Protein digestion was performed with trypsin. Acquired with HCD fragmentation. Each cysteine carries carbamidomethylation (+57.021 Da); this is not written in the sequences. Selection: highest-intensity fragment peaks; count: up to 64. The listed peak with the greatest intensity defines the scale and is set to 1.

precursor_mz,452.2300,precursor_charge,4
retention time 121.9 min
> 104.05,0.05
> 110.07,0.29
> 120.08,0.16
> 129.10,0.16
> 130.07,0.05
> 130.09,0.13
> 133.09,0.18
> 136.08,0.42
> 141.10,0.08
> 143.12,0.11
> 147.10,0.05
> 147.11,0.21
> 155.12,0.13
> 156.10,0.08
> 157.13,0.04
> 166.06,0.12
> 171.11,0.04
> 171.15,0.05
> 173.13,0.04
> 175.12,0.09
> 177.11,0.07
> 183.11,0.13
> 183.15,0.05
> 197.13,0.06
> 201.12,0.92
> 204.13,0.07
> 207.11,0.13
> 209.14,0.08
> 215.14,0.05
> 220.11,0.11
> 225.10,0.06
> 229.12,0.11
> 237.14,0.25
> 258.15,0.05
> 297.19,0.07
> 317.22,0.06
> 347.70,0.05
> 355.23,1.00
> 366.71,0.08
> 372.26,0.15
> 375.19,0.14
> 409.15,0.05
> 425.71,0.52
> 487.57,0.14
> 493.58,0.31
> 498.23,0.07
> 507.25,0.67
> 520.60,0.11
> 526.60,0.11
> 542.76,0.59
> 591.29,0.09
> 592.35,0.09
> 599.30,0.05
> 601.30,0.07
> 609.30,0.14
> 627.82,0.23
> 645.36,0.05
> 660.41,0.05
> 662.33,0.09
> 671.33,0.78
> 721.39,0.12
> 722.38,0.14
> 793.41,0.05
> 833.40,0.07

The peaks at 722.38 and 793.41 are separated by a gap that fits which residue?
gap=71.03; residue=alanine (A); residue mass=71.04

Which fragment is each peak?
y1 (175.12), y6^2+ (375.19), y7^2+ (425.71), y8^2+ (507.25), y9^2+ (542.76), y10^2+ (599.30), y11^2+ (627.82), y12^2+ (671.33), y13^3+ (493.58), y14^3+ (526.60), b2 (229.12), b6 (609.30), b7 (722.38), b8 (793.41), y5-NH3 (601.30), y7-NH3 (833.40), y12-H2O^2+ (662.33), b6-H2O (591.29), a2 (201.12), internal GL-CO (143.12), internal GL (171.11), internal VH-CO (209.14), internal HS (225.10), internal VH (237.14), internal SGL (258.15), immonium M (104.05), immonium H (110.07), immonium Y (136.08)

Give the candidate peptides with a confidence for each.
DIVHSGLAYTMERSAR
Reliability: confident, 99%
Alternatives: none